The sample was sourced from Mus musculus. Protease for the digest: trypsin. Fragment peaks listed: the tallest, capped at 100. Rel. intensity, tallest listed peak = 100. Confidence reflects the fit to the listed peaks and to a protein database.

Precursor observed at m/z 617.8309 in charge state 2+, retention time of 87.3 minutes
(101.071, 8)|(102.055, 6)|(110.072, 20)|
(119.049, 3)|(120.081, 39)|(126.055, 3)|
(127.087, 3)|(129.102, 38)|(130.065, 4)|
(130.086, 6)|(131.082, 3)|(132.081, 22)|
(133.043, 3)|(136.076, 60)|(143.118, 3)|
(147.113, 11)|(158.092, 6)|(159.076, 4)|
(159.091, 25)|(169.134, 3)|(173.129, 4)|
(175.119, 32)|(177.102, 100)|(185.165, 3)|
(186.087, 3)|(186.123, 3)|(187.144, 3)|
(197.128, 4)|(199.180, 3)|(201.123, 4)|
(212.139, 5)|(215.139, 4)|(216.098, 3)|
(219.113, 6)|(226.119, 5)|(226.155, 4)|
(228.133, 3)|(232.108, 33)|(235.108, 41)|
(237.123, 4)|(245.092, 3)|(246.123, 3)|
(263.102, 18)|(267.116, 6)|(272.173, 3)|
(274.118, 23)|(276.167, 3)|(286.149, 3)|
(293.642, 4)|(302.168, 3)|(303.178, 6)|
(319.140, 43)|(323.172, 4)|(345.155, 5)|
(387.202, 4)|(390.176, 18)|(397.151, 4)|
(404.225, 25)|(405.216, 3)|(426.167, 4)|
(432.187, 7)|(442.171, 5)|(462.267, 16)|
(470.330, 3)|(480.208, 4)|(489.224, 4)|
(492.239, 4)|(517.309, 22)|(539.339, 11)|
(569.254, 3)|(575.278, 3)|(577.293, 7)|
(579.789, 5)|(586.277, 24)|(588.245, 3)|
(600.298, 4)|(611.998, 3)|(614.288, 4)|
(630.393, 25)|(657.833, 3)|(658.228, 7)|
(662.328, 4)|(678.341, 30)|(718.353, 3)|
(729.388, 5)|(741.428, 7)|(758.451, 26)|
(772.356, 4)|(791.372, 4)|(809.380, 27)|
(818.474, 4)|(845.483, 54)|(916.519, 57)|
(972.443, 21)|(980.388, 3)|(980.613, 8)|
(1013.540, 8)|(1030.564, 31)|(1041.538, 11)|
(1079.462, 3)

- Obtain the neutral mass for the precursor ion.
  Subtract 1.00728 from the m/z and multiply the result by 2: 1233.647 Da.

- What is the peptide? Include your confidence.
  [Carbamidomethyl]-FNASQLITQR (probable, 85%); alternatively anything else (outside chance, 15%)

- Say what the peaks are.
  101.071 is imm. Q | 120.081 is imm. F | 131.082 is int. AS-CO | 158.092 is y1-NH3 | 159.076 is int. AS | 175.119 is y1 | 177.102 is a1 | 186.087 is int. NA | 187.144 is int. IT-CO | 197.128 is int. IT-H2O | 215.139 is int. IT | 216.098 is int. SQ | 286.149 is y2-NH3 | 303.178 is y2 | 319.140 is b2 | 387.202 is y3-NH3 | 390.176 is b3 | 404.225 is y3 | 517.309 is y4 | 588.245 is b5-NH3 | 630.393 is y5 | 718.353 is b6 | 741.428 is y6-NH3 | 758.451 is y6 | 845.483 is y7 | 916.519 is y8 | 1013.540 is y9-NH3 | 1030.564 is y9

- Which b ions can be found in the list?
  b2, b3 and b6.

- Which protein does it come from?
  Prohibitin-2 (Phb2, O35129), residues 148 to 157.